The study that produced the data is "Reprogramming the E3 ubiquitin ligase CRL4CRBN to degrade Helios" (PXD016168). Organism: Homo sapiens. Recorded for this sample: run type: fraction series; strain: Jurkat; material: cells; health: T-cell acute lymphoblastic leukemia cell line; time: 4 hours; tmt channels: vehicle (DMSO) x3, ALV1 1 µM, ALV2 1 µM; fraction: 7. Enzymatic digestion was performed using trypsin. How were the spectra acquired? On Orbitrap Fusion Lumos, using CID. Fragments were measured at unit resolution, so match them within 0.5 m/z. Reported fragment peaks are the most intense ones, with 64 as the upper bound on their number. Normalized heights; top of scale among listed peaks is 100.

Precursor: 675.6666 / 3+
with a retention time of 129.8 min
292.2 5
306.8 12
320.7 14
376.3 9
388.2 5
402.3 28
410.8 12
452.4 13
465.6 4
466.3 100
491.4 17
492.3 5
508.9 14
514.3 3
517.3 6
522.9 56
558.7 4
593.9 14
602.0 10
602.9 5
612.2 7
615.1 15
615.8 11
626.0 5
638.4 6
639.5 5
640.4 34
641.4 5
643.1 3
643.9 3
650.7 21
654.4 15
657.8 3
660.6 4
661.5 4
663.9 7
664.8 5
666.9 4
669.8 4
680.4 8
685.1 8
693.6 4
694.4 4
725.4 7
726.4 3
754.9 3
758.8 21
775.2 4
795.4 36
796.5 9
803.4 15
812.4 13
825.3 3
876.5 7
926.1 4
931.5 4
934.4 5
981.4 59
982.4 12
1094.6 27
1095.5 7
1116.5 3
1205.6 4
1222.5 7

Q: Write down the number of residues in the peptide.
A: It has 13 residues.

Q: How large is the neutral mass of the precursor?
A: 2023.978 Da, obtained as 3 × (m/z − 1.00728).

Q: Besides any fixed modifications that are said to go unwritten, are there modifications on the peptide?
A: Yes. Present: a TMT 6/10/11-plex tag on the N-terminus.

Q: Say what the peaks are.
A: y3 +QVR 402.3 | y4 +D 517.3 | y5 +Y 680.4 | y6 +D 795.4 | y7 +W 981.4 | y7^2+ 491.4 | y8 +L 1094.6 | y9 +Q 1222.5 | b3 +(+229.16)-SWH 640.4 | b3^2+ 320.7 | b4 +Y 803.4 | b5 +Q 931.5 | b5^2+ 466.3 | b6^2+ +L 522.9 | b7^2+ +W 615.8 | b9^2+ +DY 754.9 | b10^2+ +D 812.4 | b11^2+ +Q 876.5 | b12^2+ +V 926.1 | y9-NH3 1205.6 | b3 isotope 641.4 | y6 isotope 796.5 | y7 isotope 982.4 | y8 isotope 1095.5

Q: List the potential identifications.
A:
1. (+229.16)-SWHYQLWDYDQVR, probability 0.99

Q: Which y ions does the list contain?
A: y3, y4, y5, y6, y7, y8 and y9.

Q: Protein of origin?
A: Actin maturation protease (ACTMAP, Q5BKX5), residues 294 to 306.

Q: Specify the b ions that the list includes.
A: b3, b4, b5, b6, b7, b9, b10, b11 and b12.